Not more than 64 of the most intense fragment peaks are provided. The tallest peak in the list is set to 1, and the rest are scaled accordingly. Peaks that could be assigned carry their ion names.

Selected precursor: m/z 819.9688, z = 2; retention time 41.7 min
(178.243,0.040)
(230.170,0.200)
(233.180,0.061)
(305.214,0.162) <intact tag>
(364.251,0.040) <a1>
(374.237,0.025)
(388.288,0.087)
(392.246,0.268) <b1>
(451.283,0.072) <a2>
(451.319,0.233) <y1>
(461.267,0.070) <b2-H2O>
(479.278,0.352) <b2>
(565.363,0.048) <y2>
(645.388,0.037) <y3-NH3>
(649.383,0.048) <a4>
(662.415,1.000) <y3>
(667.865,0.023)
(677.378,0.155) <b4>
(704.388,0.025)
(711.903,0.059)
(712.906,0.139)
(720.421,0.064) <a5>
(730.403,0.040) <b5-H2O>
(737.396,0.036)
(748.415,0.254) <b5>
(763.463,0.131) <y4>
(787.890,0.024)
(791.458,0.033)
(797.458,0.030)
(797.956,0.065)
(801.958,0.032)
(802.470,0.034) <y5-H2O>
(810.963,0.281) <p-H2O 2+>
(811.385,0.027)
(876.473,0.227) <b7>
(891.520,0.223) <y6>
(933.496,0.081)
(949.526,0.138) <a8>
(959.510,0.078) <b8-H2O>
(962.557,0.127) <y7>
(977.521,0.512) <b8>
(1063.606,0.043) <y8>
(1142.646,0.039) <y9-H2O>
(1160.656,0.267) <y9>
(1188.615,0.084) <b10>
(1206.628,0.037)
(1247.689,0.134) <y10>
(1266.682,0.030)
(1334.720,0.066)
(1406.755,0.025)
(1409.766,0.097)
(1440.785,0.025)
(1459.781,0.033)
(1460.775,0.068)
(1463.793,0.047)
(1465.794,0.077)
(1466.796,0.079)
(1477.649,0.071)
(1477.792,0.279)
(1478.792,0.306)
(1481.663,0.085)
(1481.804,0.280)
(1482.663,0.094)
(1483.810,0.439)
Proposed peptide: [TMTpro]-SSPTAAGTPNK[TMTpro]
Probability correct: 0.99
Other candidates: none in contention
PTMs: a TMTpro tag on the N-terminus and a TMTpro tag on K11
Calculated monoisotopic mass: 1637.9234 Da
Explained intensity: 62%
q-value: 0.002
Organism: Homo sapiens
Neutral mass: 1637.923 Da

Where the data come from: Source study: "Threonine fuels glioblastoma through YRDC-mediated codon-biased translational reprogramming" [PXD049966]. The sample originates from Homo sapiens. Sample conditions: strain: GSC456; material: glioblastoma stem cells; health: glioblastoma; fraction: 04. The protease used was trypsin. Data were collected with HCD fragmentation on Orbitrap Fusion Lumos.